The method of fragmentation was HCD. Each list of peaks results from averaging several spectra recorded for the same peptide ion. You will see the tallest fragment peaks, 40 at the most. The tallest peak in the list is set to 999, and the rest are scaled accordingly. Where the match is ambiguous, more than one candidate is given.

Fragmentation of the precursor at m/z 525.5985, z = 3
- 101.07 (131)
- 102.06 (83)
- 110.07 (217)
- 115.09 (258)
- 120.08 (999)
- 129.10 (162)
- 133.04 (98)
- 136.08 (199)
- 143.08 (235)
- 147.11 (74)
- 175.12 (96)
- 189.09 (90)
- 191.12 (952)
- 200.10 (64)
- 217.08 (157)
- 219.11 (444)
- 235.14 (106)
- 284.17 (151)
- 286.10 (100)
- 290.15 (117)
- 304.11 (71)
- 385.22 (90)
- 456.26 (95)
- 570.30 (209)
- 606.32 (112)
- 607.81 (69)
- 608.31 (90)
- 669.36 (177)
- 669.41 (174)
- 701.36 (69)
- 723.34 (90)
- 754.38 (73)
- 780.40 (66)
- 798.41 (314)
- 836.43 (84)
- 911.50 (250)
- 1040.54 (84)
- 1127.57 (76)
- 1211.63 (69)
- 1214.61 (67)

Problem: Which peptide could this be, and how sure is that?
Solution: AFAASSELEVNATHK (near certain)

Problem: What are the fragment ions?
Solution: 102.06 (imm(E)) | 110.07 (imm(H)) | 115.09 (internal-AA-CO) | 120.08 (imm(F)) | 129.10 (y1-H2O) | 143.08 (internal-AA) | 147.11 (y1) | 189.09 (internal-SE-CO) | 191.12 (a2) | 217.08 (internal-SE) | 219.11 (b2) | 284.17 (y2) | 286.10 (internal-SSE-H2O) | 290.15 (b3) | 304.11 (internal-SSE) | 385.22 (y3) | 456.26 (y4) | 570.30 (y5) | 607.81 (y11++) | 608.31 (y11++ iso1) | 669.36 (y6) | 780.40 (y7-H2O) | 798.41 (y7) | 911.50 (y8) | 1040.54 (y9) | 1127.57 (y10) | 1214.61 (y11)